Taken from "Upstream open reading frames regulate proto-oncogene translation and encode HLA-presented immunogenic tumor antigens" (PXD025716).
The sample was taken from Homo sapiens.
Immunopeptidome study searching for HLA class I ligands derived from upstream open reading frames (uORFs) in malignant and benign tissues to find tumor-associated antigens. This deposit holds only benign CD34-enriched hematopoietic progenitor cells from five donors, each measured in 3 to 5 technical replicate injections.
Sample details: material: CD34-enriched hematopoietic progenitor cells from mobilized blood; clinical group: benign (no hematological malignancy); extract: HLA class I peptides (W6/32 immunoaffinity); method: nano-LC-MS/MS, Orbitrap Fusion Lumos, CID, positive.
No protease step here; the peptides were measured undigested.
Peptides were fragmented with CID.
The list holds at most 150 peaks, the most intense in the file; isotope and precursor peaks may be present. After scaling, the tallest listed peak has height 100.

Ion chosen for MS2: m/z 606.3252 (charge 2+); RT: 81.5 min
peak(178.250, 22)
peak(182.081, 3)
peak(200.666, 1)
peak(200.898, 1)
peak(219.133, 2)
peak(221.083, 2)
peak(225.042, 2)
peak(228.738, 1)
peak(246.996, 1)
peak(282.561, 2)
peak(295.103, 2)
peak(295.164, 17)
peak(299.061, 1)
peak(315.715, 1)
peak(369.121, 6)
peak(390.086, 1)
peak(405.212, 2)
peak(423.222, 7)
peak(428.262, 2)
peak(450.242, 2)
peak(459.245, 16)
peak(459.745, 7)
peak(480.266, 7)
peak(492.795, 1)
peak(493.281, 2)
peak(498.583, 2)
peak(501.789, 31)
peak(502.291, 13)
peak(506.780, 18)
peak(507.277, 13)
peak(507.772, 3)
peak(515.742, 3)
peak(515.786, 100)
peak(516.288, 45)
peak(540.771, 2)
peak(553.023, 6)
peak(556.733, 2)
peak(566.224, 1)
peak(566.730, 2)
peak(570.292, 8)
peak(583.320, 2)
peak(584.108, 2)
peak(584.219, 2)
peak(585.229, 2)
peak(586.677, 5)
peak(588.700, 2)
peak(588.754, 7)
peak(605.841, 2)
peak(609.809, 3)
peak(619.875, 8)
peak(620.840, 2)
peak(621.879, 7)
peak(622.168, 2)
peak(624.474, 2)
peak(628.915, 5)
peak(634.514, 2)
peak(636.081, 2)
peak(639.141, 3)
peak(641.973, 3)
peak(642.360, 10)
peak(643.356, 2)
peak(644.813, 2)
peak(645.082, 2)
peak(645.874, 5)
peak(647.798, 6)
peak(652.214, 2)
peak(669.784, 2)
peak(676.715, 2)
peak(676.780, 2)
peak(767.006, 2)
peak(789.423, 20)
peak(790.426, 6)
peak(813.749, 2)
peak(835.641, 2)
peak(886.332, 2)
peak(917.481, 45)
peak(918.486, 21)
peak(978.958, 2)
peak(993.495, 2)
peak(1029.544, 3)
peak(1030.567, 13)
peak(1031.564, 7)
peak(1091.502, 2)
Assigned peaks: 182.081 y1, 295.164 y2, 423.222 y3, 570.292 y4, 428.262 b4, 642.360 b6, 789.423 b7, 917.481 b8, 459.245 b8++, 1030.567 b9, 515.786 b9++, 405.212 y3-H2O, 450.242 b8-H2O++, 506.780 b9-H2O++, 459.745 b8++ M+1, 507.277 b9-H2O++ M+1, 516.288 b9++ M+1, 790.426 b7 M+1, 918.486 b8 M+1, 1031.564 b9 M+1
Proposed sequence: ASLRDVFQLY, probability 0.99
PTMs: none; Calculated mass: 1210.6346 Da; Error: +1.0 ppm; Intensity explained: 61%; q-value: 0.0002; Protein match: GATOR1 complex protein NPRL2 (NPRL2, Q8WTW4); Protein's organism: Homo sapiens